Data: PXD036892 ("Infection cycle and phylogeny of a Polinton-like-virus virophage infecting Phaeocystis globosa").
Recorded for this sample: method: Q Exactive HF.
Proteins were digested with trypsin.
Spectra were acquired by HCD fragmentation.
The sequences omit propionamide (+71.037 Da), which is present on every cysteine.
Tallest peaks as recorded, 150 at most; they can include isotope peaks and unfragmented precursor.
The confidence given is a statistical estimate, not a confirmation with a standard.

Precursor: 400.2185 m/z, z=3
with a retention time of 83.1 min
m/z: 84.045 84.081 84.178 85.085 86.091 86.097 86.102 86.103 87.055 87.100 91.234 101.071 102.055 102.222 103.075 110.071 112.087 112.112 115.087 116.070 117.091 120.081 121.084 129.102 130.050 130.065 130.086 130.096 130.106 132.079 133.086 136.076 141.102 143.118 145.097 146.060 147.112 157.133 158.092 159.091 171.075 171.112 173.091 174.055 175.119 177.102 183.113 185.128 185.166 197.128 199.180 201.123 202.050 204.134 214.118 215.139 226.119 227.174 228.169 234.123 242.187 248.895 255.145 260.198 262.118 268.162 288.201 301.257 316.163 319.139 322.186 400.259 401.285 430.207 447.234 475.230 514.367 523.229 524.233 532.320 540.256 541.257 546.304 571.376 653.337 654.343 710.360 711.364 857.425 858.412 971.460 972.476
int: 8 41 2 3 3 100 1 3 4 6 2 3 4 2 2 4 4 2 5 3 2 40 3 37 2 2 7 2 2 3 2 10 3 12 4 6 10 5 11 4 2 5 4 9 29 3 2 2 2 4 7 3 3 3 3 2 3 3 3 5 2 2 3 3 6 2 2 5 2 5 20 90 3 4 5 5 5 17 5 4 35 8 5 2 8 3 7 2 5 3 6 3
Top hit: VKNFGIW(diox)FR (90%)
Modifications: dioxidation on W7
Monoisotopic mass: 1197.6295 Da
Source protein: Large ribosomal subunit protein eL20 domain-containing protein (PANT1444_LOCUS13721, A0A7S0HMV8)
Interpreted peaks:
- imm(K-NH3), 84.081
- imm(K-NH3)+i, 85.085
- imm(L/I), 86.097
- imm(N), 87.055
- imm(R-NH3), 112.087
- imm(F), 120.081
- imm(F)+i, 121.084
- int GI-CO, 143.118
- y(1)-NH3, 158.092
- imm(W), 159.091
- int GI, 171.112
- y(1), 175.119
- b(2), 228.169
- y(3)-NH3²⁺, 262.118
- int NFG, 319.139
- y(2), 322.186
- int KNFG, 447.234
- y(3)-NH3, 523.229
- y(3)-NH3+i, 524.233
- y(3), 540.256
- y(3)+i, 541.257
- b(5), 546.304
- y(4), 653.337
- y(4)+i, 654.343
- y(5), 710.360
- y(5)+i, 711.364
- y(6), 857.425
- y(7), 971.460